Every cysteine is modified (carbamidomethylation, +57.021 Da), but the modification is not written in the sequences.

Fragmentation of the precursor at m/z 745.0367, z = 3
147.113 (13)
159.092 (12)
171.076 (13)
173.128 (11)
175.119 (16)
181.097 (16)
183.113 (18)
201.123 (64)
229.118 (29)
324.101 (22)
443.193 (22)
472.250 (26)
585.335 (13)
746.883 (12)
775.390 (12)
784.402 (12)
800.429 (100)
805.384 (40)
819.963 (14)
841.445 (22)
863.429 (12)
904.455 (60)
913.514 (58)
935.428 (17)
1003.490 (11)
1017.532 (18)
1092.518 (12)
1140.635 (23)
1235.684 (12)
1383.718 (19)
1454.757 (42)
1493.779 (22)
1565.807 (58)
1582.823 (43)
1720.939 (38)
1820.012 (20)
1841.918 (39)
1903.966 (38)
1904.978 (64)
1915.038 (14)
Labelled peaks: 147.11 y1+ +K | 472.25 y4+ +STH | 585.34 y5+ +L | 800.43 y7+ +SQ | 913.51 y8+ +L | 1140.64 y10+ +NL | 1383.72 y12+ +NE | 1454.76 y13+ +A | 1582.82 y14+ +Q | 841.45 y15++ +V | 1841.92 y16+ +C | 229.12 b2+ +EV | 201.12 a2+ | 324.10 internal-YC
Rank 1: EVYCVQANENLLSQLSTHK - 0.99
PTMs: only the fixed ones
Chemical formula: C95H153N27O33S
Precursor error: +1.7 ppm
Matched intensity: 46%
Bond coverage: 12 of 18
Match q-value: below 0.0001
Organism: Homo sapiens
Neutral mass: 2232.088 Da
Residues whose order the peaks leave open: E1-V2, N8-E9, N10-L11, S13-Q14, S16-H18

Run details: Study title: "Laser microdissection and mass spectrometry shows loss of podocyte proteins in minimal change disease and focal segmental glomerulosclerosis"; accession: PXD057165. Organism(s): Homo sapiens. Conditions of this sample: material: kidney glomeruli (laser-microdissected, FFPE biopsy); clinical group: membranous nephropathy. Digestion was done with trypsin. Instrument of acquisition: Q Exactive.